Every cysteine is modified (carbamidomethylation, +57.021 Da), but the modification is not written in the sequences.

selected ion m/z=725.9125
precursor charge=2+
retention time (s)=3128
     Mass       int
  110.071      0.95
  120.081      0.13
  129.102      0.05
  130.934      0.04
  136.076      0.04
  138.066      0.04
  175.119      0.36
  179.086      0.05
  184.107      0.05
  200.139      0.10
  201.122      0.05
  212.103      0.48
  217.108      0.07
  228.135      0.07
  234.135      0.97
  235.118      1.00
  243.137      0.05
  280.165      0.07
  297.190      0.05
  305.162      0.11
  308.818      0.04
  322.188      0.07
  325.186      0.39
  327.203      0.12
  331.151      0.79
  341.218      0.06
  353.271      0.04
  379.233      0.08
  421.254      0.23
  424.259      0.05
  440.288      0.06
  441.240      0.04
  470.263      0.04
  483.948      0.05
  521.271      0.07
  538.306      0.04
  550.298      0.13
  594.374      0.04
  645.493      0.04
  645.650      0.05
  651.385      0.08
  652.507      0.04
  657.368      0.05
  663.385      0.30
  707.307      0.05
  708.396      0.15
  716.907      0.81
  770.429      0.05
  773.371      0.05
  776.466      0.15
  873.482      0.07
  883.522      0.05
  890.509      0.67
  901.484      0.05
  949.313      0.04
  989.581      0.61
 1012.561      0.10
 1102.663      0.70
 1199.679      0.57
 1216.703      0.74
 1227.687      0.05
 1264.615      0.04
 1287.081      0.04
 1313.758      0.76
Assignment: HPNLVNLIEVFR, confident, 99%
Modified residues: none; Elemental formula: C67H107N19O17; Calculated mass: 1449.8092 Da; Precursor mass error: +0.8 ppm; Backbone bonds with an ion: 11 of 11; Order taken from the database: none
Annotation: 235.118 b2 | 110.071 imm. H | 716.907 parent-H2O²⁺ | 331.151 b3-H2O | 1313.758 y11 | 1216.703 y10 | 1102.663 y9 | 890.509 y7 | 989.581 y8 | 1199.679 y10-NH3 | 212.103 internal PN | 325.186 internal PNL | 175.119 y1 | 663.385 y5 | 421.254 y3 | 776.466 y6 | 550.298 y4 | 120.081 imm. F | 327.203 internal NLV | 305.162 y2-NH3 | 1012.561 b9-H2O | 200.139 internal NL-CO | 651.385 internal PNLVNL | 873.482 y7-NH3 | 228.135 internal NL | 217.108 b2-H2O | 322.188 y2 | 341.218 internal NLI | 440.288 internal LVNL | 883.522 b8-H2O | 770.429 b7-H2O | 184.107 internal PN-CO | 424.259 internal PNLV | 470.263 internal NLIE

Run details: Experimental condition: run type: standard. The technique used to fragment the peptides was HCD. Origin: chemical peptide synthesis.